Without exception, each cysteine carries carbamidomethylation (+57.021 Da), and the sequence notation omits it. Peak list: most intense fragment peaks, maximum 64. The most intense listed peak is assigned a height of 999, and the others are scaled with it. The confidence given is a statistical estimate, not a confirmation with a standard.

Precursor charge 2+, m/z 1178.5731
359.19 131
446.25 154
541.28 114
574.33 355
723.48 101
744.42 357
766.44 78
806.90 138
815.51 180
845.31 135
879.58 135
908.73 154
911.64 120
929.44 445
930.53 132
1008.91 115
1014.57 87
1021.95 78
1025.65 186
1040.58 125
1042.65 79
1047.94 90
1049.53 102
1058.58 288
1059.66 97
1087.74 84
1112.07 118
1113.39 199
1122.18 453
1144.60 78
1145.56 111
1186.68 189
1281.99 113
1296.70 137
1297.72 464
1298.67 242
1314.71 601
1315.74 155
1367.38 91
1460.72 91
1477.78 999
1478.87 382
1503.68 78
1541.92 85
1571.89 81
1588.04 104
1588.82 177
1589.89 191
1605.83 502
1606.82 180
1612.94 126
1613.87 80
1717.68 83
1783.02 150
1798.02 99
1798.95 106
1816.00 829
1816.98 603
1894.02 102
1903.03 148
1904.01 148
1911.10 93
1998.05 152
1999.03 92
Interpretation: LPENSPIQYQQENAGLGASPDK
Estimated confidence: high
Theoretical neutral mass: 2355.1343 Da | Backbone bonds with an ion: 14 of 21 | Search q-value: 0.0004 | Source protein: Uncharacterized protein (mhp493, Q600G2) | Taxon: Mesomycoplasma hyopneumoniae | Order not shown by the fragments: P2-N4, P6-I7, G15-L16, G17-A18, P20-K22
Annotation: y3 359.19, y4 446.25, b5 541.28, y6 574.33, a7 723.48, y8 744.42, y9 815.51, b8 879.58, y17 2+ 908.73, y10 929.44, y10 13C 930.53, a9 1014.57, b9-NH3 1025.65, y11-H2O 1040.58, b9 1042.65, y11 1058.58, y11 13C 1059.66, y21 2+ 1122.18, y12 1186.68, y13-H2O 1296.70, y13-NH3 1297.72, y13 1314.71, y13 13C 1315.74, y14-NH3 1460.72, y14 1477.78, y14 13C 1478.87, b13 1541.92, y15-NH3 1588.82, y15-NH3 13C 1589.89, y15 1605.83, y15 13C 1606.82, b14 1612.94, b14 13C 1613.87, b16 1783.02, y17-H2O 1798.02, y17 1816.00, y17 13C 1816.98, b18-NH3 1894.02, y18 1903.03, y18 13C 1904.01, b18 1911.10, b19 1998.05

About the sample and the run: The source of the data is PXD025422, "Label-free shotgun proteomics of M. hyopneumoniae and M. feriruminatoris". Species listed for the study: Mesomycoplasma hyopneumoniae 232 and Mycoplasma feriruminatoris. Sample conditions: strain: 232; material: cells; medium: Hayflick medium without glucose with 0.5% sodium pyruvate; time: 48 h growth. Protease used: trypsin. How were the spectra acquired? On LTQ Orbitrap Velos, using CID. Fragments were measured at unit resolution, so match them within 0.5 m/z.